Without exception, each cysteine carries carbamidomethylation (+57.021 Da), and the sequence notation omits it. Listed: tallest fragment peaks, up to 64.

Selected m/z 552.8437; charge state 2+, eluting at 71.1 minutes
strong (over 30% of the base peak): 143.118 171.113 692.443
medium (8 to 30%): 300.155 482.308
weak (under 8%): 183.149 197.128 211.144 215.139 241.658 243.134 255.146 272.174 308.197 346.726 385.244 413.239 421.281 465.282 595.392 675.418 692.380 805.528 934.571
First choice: GIEIPLPIPR (prob. 0.99)
Species: Dehalobacter restrictus | Observed mass: 1103.673 Da | Residues whose order the peaks leave open: G1-I2, P7-I8, P9-R10
Fragment ions:
  272.174 y_2 +PR
  482.308 y_4 +PI
  595.392 y_5 +L
  692.443 y_6 +P
  346.726 y_6²⁺
  805.528 y_7 +I
  934.571 y_8 +E
  171.113 b_2 +GI
  300.155 b_3 +E
  413.239 b_4 +I
  255.146 y_2-NH3
  465.282 y_4-NH3
  675.418 y_6-NH3
  143.118 a_2
  385.244 a_4
  183.149 internal IP-CO
  211.144 internal IP
  215.139 internal IE-CO
  243.134 internal IE
  308.197 internal PLP
  421.281 internal IPLP

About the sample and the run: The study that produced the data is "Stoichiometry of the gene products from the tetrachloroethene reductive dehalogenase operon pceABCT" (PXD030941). Material from Dehalobacter restrictus was analysed. The digestion used trypsin. Mass spectrometer Orbitrap Exploris 480, fragmentation HCD.